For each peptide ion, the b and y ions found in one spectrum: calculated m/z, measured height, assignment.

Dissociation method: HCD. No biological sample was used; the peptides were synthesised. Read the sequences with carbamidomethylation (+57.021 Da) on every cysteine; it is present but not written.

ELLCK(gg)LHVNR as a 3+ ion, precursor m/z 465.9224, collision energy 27
175.12 <4> y_1
243.13 <8> b_2
263.15 <6> y_4(2+)
289.16 <10> y_2
319.69 <7> y_5(2+)
388.23 <15> y_3
440.76 <23> y_6(2+)
516.25 <7> b_4
520.77 <100> y_7(2+)
525.29 <26> y_4
577.32 <81> y_8(2+)
633.86 <6> y_9(2+)
638.37 <16> y_5
880.51 <5> y_6

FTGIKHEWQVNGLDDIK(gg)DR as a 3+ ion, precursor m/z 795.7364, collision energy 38
175.12 <85> y_1
249.12 <29> b_2
290.15 <20> y_2
306.14 <9> b_3
500.26 <10> b_8(2+)
532.28 <37> y_3
564.29 <12> b_9(2+)
645.37 <100> y_4
760.39 <76> y_5
813.43 <35> b_7
875.42 <73> y_6
988.51 <25> y_7
999.50 <15> b_8
1045.53 <57> y_8
1159.57 <59> y_9
1258.64 <23> y_10

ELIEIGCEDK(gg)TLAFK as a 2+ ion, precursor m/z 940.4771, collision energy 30
147.11 <8> y_1
243.13 <77> b_2
294.18 <16> y_2
356.22 <25> b_3
365.22 <9> y_3
478.30 <8> y_4
485.26 <39> b_4
579.35 <10> y_5
641.81 <9> y_10(2+)
698.35 <13> y_11(2+)
762.87 <7> y_12(2+)
819.41 <10> y_13(2+)
821.49 <9> y_6
936.51 <9> y_7
1065.56 <11> y_8
1225.59 <18> y_9
1282.61 <100> y_10
1395.69 <27> y_11
1524.74 <19> y_12

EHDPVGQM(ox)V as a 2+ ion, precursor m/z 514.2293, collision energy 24
118.09 <8> y_1
265.12 <83> y_2
267.11 <17> b_2
382.14 <14> b_3
393.18 <8> y_3
450.20 <35> y_4
455.69 <100> b_8(2+)
479.19 <3> b_4
549.27 <1> y_5
578.26 <62> b_5
635.28 <13> b_6
646.32 <8> y_6
761.35 <4> y_7
763.34 <94> b_7
910.37 <28> b_8